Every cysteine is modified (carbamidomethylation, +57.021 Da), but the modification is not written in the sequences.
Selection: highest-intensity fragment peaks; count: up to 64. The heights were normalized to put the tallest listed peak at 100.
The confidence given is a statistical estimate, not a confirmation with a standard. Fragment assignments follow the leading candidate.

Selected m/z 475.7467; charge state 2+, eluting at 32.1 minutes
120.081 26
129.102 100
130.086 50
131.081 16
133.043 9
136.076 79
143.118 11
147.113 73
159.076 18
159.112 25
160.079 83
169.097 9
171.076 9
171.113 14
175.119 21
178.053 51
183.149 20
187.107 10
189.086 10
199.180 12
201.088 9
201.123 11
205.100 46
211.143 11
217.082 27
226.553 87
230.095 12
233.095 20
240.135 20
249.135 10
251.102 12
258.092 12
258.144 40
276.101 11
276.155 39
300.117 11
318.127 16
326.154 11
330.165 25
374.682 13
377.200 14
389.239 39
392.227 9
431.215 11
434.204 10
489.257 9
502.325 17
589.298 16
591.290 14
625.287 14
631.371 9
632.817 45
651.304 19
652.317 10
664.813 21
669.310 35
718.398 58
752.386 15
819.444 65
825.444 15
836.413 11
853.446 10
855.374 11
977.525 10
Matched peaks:
| m/z | ion |
|---|---|
| 147.113 | y1 |
| 276.155 | y2 |
| 389.239 | y3 |
| 502.325 | y4 |
| 631.371 | y5 |
| 718.398 | y6 |
| 819.444 | y7 |
| 233.095 | b2 |
| 129.102 | y1-H2O |
| 130.086 | y1-NH3 |
| 258.144 | y2-H2O |
| 205.100 | a2 |
| 300.117 | int TSE-H2O |
| 318.127 | int TSE |
| 330.165 | int SEI |
| 431.215 | int TSEI |
Call: MTSEILEK [99%]
Modifications: none; Molecular formula: C40H71N9O15S; Intensity explained: 39%; Bond coverage: 7 of 7; Source protein: Transcriptional regulator, contains C-terminal CBS domains (Ferpe_0932, H9UC00); Protein's organism: Fervidobacterium pennivorans; Order taken from the database: none

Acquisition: The origin of the sample is Fervidobacterium pennivorans DSM 9078. Sample details: strain: DSM 9078; genome: CP003260. Protein digestion was performed with trypsin. Mass spectrometer used: Orbitrap Exploris 480.